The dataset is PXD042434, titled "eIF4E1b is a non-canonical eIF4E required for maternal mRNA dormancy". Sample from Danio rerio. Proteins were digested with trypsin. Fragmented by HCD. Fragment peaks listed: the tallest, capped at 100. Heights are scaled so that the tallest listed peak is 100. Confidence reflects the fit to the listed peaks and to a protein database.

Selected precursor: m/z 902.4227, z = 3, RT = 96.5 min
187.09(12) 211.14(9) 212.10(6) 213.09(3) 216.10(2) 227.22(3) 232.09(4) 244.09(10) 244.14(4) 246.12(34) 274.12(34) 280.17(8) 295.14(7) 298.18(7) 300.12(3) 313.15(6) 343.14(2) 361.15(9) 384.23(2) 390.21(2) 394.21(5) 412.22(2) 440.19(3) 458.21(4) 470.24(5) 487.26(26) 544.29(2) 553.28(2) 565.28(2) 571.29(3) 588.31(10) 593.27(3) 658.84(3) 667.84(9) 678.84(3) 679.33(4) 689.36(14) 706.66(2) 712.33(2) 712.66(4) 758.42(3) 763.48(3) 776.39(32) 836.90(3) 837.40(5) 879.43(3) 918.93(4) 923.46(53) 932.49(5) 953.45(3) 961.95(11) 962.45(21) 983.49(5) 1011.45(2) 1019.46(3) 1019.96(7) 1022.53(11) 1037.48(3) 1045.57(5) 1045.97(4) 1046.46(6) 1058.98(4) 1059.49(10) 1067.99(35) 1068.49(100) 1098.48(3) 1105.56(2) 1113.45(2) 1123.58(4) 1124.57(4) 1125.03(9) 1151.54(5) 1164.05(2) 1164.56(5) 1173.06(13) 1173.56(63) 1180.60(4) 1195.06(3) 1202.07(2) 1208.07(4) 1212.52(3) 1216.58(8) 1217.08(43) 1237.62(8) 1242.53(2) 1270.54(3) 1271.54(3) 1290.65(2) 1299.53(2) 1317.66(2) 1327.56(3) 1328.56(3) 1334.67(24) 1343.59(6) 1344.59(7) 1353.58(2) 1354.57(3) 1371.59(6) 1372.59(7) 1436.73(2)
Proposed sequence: no confident match